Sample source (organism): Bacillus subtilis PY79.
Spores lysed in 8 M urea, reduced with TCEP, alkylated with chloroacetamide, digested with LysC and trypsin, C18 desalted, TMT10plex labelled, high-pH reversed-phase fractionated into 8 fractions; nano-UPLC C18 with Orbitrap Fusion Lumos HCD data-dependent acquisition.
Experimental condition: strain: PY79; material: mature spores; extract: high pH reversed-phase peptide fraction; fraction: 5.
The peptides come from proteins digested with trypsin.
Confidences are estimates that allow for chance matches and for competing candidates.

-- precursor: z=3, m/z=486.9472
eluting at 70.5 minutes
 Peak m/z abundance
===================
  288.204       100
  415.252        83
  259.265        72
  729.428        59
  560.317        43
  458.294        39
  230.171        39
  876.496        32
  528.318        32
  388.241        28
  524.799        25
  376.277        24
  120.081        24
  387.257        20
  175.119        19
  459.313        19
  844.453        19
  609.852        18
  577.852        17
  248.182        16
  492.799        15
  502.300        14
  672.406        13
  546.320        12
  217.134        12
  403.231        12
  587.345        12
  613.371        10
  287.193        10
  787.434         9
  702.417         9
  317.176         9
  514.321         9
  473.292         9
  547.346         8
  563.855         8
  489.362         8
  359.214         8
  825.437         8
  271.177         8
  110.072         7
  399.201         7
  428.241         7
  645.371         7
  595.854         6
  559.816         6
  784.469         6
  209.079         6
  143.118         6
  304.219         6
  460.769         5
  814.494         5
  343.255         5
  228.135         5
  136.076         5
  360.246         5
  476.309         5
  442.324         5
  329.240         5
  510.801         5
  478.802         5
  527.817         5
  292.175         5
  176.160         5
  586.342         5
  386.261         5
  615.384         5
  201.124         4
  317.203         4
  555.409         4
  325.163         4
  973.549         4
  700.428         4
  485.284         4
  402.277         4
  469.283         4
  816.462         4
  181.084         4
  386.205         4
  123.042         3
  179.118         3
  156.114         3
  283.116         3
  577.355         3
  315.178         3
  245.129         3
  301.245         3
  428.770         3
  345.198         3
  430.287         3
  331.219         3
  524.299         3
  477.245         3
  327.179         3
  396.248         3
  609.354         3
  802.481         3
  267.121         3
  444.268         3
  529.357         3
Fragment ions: 175.119: y1, 288.204: y2, 403.231: y3, 502.300: y4, 615.384: y5, 672.406: y6, 729.428: y7, 876.496: y8, 973.549: y9, 287.193: b1, 415.252: b2, 787.434: b6, 844.453: b7, 271.177: y2-NH3, 386.205: y3-NH3, 387.257: a2, 458.294: a3, 816.462: a7, 228.135: int. GGL, 120.081: F immonium, 230.171: cleaved tag
Peptide call: [TMT6plex]-GQAPFGGLVDIR - 99%
Mods: a TMT 6/10/11-plex tag on the N-terminus
Molecular formula: C63[13C]4H108N17[15N]O18
Calculated monoisotopic mass: 1457.8194 Da
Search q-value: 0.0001
Protein match: Putative endonuclease MutS2 (mutSB, P94545)
Position in protein: 61-72
Organism: Bacillus subtilis
Neutral mass: 1457.820 Da